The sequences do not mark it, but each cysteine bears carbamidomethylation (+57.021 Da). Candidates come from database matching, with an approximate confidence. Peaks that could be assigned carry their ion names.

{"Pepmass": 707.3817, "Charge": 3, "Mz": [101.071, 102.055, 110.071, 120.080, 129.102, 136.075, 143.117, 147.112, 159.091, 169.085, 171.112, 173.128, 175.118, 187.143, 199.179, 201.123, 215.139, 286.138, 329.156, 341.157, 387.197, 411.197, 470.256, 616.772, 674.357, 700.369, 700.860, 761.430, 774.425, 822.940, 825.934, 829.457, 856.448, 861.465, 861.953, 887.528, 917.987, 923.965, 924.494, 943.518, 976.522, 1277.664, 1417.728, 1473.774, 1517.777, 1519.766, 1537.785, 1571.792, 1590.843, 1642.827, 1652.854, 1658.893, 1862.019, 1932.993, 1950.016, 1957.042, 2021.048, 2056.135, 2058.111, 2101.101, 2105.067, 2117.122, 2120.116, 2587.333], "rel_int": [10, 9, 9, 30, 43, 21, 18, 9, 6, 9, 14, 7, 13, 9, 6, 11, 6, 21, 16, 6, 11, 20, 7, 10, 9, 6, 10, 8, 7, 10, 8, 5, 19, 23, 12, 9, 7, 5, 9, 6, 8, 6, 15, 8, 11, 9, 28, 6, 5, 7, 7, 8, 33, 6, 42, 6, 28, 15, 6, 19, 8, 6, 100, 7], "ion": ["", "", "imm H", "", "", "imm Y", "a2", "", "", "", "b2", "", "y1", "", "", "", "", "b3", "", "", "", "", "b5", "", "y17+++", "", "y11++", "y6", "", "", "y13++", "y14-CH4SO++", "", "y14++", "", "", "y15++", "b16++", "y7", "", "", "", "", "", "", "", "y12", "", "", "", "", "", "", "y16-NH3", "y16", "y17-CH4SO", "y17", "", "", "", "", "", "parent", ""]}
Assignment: VADIALHYANKYNIM(ox)LVR (confidence 99%)
Formula: C96H154N26O26S | Calculated mass: 2119.1248 Da | Precursor error: -0.7 ppm | Share of listed intensity explained: 46% | Backbone bonds with an ion: 11 of 17 | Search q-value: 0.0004 | Precursor neutral mass: 2119.123 Da | Order not fixed by the main ion series: Y8-K11, N13-L16

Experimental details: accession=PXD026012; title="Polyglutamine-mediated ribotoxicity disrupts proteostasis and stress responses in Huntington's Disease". The study covers Homo sapiens and Mus musculus. The sample: method: HCD, Orbitrap MS/MS peak list (MaxQuant). Enzyme: trypsin. Where isotope peaks gave a fragment's charge, it was converted to its singly charged m/z.